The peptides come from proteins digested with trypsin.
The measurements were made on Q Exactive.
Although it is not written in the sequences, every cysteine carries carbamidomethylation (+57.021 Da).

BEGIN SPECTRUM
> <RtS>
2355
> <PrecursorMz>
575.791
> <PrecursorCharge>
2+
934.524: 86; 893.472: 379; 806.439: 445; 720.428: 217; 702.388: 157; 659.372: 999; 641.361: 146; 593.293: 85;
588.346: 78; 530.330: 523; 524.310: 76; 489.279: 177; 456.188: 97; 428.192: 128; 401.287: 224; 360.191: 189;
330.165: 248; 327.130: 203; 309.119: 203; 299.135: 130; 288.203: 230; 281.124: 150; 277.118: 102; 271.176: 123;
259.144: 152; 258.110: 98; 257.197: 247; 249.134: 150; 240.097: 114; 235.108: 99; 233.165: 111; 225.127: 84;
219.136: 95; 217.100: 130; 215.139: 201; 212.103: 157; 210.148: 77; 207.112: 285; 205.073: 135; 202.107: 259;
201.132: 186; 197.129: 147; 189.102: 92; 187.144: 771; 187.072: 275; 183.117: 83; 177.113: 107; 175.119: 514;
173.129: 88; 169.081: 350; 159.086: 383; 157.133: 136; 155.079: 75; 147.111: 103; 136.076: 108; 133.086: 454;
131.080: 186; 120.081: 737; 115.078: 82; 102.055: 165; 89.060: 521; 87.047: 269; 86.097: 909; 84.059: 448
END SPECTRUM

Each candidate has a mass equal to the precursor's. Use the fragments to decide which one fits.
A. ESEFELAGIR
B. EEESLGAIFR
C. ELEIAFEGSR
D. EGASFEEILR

The answer is D. Totals of matched b and y ions: 2 for A, 1 for B, 1 for C and 9 for D.

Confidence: 99%
Ions assigned:
y1	175.119
y2	288.203
y3	401.287
y4	530.330
y5	659.372
y6	806.439
y7	893.472
b2	187.072
b3	258.110
y2-NH3	271.176
y5-H2O	641.361
b3-H2O	240.097
b4-H2O	327.130
a1	102.055
int. SF-CO	207.112
int. SF	235.108
int. FE	277.118
immonium L/I	86.097
immonium F	120.081
Probable co-eluting peptide: TLDVPVYITK, 2+, precursor 574.83. Ions: y1 147.111, b2 215.139, b3 330.165, y4 524.310, y6 720.428, y8 934.524